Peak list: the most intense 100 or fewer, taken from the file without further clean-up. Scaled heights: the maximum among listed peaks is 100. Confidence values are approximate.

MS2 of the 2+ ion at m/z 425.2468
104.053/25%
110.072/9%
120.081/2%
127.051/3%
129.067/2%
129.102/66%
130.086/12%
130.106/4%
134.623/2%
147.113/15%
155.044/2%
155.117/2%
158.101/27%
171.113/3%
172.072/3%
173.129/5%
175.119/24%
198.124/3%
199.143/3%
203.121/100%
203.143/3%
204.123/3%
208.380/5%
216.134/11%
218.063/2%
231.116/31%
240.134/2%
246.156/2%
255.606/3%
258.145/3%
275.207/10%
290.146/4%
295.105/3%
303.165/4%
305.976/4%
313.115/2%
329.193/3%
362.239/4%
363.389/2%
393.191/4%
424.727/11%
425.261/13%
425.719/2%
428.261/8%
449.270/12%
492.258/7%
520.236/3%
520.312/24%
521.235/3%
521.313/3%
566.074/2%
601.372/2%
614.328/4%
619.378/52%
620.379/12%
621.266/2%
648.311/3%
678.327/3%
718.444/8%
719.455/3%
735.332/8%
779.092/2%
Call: MVVASSKK (prob. 99%)
Elemental formula: C36H68N10O11S
Calculated monoisotopic mass: 848.4790 Da
Share of listed intensity explained: 68%
Bonds covered: 7 of 7
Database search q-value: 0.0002
Protein: C-1-tetrahydrofolate synthase, cytoplasmic (MTHFD1, P11586)
Protein positions: 589-596
Precursor neutral mass: 848.479 Da
Fragment ions: 104.053 -> immonium M, 129.102 -> y1-H2O, 130.086 -> y1-NH3, 130.106 -> y1-H2O isotope, 147.113 -> y1, 171.113 -> internal VA, 199.143 -> internal VV, 203.121 -> a2, 204.123 -> a2 isotope, 216.134 -> y4-H2O 2+, 231.116 -> b2, 240.134 -> internal VAS-H2O, 258.145 -> internal VAS, 275.207 -> y2, 303.165 -> internal SSK, 362.239 -> y3, 449.270 -> y4, 520.312 -> y5, 521.313 -> y5 isotope, 601.372 -> y6-H2O, 619.378 -> y6, 620.379 -> y6 isotope, 718.444 -> y7

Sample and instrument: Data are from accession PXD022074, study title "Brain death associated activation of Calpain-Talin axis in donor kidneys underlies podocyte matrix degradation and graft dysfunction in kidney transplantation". Sampled organism(s): Homo sapiens. The proteins had been digested by trypsin. Run on Q Exactive HF.